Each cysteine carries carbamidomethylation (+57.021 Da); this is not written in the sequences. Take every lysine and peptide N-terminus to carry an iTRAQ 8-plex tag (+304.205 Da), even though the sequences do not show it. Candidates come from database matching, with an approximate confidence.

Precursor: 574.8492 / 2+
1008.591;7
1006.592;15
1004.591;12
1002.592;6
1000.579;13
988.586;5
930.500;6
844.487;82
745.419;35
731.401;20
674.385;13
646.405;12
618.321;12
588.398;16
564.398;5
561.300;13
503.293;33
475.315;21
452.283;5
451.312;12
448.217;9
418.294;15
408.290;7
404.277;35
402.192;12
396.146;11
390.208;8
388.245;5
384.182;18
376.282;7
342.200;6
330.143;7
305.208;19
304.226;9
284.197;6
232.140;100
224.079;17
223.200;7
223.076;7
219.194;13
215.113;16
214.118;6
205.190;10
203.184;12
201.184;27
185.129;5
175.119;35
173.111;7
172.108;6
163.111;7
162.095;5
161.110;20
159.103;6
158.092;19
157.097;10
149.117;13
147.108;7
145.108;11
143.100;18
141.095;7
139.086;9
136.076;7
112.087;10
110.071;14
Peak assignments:
  175.119 y1
  232.140 y2
  448.217 y4
  561.300 y5
  674.385 y6
  745.419 y7
  404.277 b1
  475.315 b2
  588.398 b3
  158.092 y1-NH3
  215.113 y2-NH3
  330.143 y3-NH3
  376.282 a1
  112.087 imm. R-NH3
Possible peptides:
- VALLTDGR (99%)
Modified residues: only the fixed ones | Molecular formula: C43[13C]7H89N14[15N]O15 | Calculated mass: 1147.6868 Da | Precursor mass error: -2.5 ppm | Matched intensity: 35% | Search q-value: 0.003 | Source protein: dihydroxy-acid dehydratase (PHATRDRAFT_20547, B7G0B2) | Residues: 459-466 | Precursor neutral mass: 1147.684 Da

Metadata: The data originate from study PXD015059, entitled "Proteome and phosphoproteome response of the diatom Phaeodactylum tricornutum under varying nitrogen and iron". Origin (species): Phaeodactylum tricornutum. Sample details: material: cells. The protease used was trypsin. Instrument of acquisition: LTQ Orbitrap Velos.